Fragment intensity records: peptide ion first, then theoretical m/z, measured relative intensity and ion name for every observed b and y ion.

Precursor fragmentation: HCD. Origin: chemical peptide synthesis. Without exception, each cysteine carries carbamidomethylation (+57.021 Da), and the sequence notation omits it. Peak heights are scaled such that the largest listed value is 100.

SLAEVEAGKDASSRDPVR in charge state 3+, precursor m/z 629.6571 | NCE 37
175.119 22% <y1>,
186.124 3% <y3++>,
201.123 48% <b2>,
272.160 18% <b3>,
274.187 1% <y2>,
371.240 100% <y3>,
401.203 9% <b4>,
408.720 1% <y7++>,
444.238 18% <y8++>,
486.267 2% <y4>,
500.271 1% <b5>,
501.752 3% <y9++>,
565.799 2% <y10++>,
594.310 12% <y11++>,
623.302 1% <b13++>,
629.829 30% <y12++>,
694.350 32% <y13++>,
743.884 30% <y14++>,
757.373 1% <b8>,
758.866 1% <b15++>,
808.405 17% <y15++>,
816.432 2% <y7>,
843.924 36% <y16++>,
887.469 4% <y8>,
900.466 1% <y17++>,
1002.496 1% <y9>,
1187.613 1% <y11>,
1245.596 5% <b13>

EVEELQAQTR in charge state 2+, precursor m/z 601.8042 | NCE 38
175.119 33% <y1>,
229.118 25% <b2>,
276.167 22% <y2>,
358.161 10% <b3>,
404.225 21% <y3>,
475.262 86% <y4>,
487.203 6% <b4>,
603.321 100% <y5>,
716.405 68% <y6>,
845.448 48% <y7>,
974.490 73% <y8>

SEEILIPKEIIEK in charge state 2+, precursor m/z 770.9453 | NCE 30
147.113 8% <y1>,
217.082 32% <b2>,
276.155 9% <y2>,
346.124 70% <b3>,
389.239 5% <y3>,
428.761 4% <y7++>,
459.209 49% <b4>,
485.303 2% <y8++>,
502.324 6% <y4>,
520.287 1% <b9++>,
541.845 3% <y9++>,
572.293 37% <b5>,
598.387 7% <y10++>,
631.366 4% <y5>,
662.908 9% <y11++>,
685.377 8% <b6>,
727.429 2% <y12++>,
759.461 2% <y6>,
856.514 100% <y7>,
969.598 31% <y8>,
1039.567 2% <b9>,
1082.682 25% <y9>,
1152.651 2% <b10>,
1195.766 5% <y10>,
1265.735 2% <b11>,
1324.809 3% <y11>,
1394.778 1% <b12>

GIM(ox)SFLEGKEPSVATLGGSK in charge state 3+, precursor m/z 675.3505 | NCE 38
147.113 19% <y1>,
171.113 53% <b2>,
234.145 16% <y2>,
291.166 17% <y3>,
318.148 32% <b3>,
348.188 70% <y4>,
405.180 3% <b4>,
410.232 4% <y9++>,
458.759 14% <y10++>,
461.272 39% <y5>,
552.249 4% <b5>,
562.320 47% <y6>,
587.327 3% <y12++>,
615.838 7% <y13++>,
633.357 66% <y7>,
646.813 2% <b12++>,
680.359 5% <y14++>,
732.425 23% <y8>,
736.901 7% <y15++>,
810.436 4% <y16++>,
819.457 28% <y9>,
853.952 6% <y17++>,
895.953 3% <b18++>,
916.510 100% <y10>,
1045.552 22% <y11>,
1173.647 6% <y12>,
1230.669 11% <y13>,
1359.711 9% <y14>

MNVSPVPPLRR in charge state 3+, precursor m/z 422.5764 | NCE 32
175.119 26% <y1>,
246.091 38% <b2>,
271.182 8% <y4++>,
319.708 100% <y5++>,
345.159 3% <b3>,
369.243 4% <y6++>,
417.769 34% <y7++>,
461.285 56% <y8++>,
510.819 28% <y9++>,
541.357 12% <y4>,
567.841 39% <y10++>,
638.410 45% <y5>,
737.478 3% <y6>,
834.531 7% <y7>,
921.563 3% <y8>

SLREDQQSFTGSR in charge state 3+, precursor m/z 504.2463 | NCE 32
175.119 9% <y1>,
201.123 10% <b2>,
210.614 3% <y4++>,
262.151 3% <y2>,
284.148 4% <y5++>,
301.151 6% <b5++>,
319.172 44% <y3>,
327.664 1% <y6++>,
357.224 8% <b3>,
365.180 24% <b6++>,
420.220 100% <y4>,
429.209 7% <b7++>,
472.725 6% <b8++>,
486.267 6% <b4>,
546.259 2% <b9++>,
567.289 75% <y5>,
596.783 1% <b10++>,
601.294 49% <b5>,
625.294 1% <b11++>,
654.321 90% <y6>,
655.808 9% <y11++>,
712.350 3% <y12++>,
729.353 44% <b6>,
782.379 10% <y7>,
857.411 13% <b7>,
944.443 8% <b8>,
1091.512 1% <b9>

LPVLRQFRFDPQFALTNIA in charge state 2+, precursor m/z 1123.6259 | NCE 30
203.139 2% <y2>,
211.144 2% <b2>,
310.213 2% <b3>,
579.398 4% <b5>,
602.351 2% <y6>,
636.864 47% <b10++>,
749.419 4% <y7>,
749.420 4% <b12++>,
822.954 3% <b13++>,
854.525 2% <b7>,
858.473 6% <b14++>,
912.481 2% <y15++>,
974.531 78% <y9>,
1010.626 4% <b8>,
1022.560 7% <b17++>,
1079.102 5% <b18++>,
1157.694 2% <b9>,
1272.721 100% <b10>

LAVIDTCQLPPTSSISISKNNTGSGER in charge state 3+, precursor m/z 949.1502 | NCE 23
175.119 3% <y1>,
185.128 4% <b2>,
284.197 13% <b3>,
397.281 6% <b4>,
512.308 4% <b5>,
525.252 1% <y10++>,
606.284 1% <y6>,
613.356 3% <b6>,
625.310 2% <y12++>,
768.884 1% <y15++>,
773.386 2% <b7>,
867.935 3% <y17++>,
901.445 7% <b8>,
916.461 100% <y18++>,
973.003 12% <y19++>,
1014.529 13% <b9>,
1037.032 7% <y20++>,
1049.497 2% <y10>,
1117.047 10% <y21++>,
1162.581 2% <y11>,
1167.571 7% <y22++>,
1225.085 22% <y23++>,
1281.627 5% <y24++>

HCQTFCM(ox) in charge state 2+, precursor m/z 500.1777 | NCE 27
166.053 100% <y1>,
264.105 6% <b4++>,
298.097 22% <b2>,
326.084 99% <y2>,
337.639 4% <b5++>,
426.155 14% <b3>,
473.152 10% <y3>,
527.203 32% <b4>,
574.200 3% <y4>,
674.271 65% <b5>,
834.302 51% <b6>

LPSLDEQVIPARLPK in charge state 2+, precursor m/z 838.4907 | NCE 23
147.113 3% <y1>,
211.144 3% <b2>,
244.166 20% <y2>,
298.176 5% <b3>,
357.250 4% <y3>,
411.260 3% <b4>,
513.351 4% <y4>,
526.287 23% <b5>,
575.851 6% <y10++>,
655.330 7% <b6>,
660.370 6% <b12++>,
681.441 100% <y6>,
689.906 6% <y12++>,
716.912 16% <b13++>,
733.422 24% <y13++>,
765.438 5% <b14++>,
781.949 31% <y14++>,
783.388 8% <b7>,
794.525 25% <y7>,
882.457 27% <b8>,
893.593 9% <y8>,
995.541 48% <b9>,
1021.652 8% <y9>,
1150.694 10% <y10>,
1265.721 7% <y11>,
1319.732 3% <b12>,
1432.816 12% <b13>,
1465.837 3% <y13>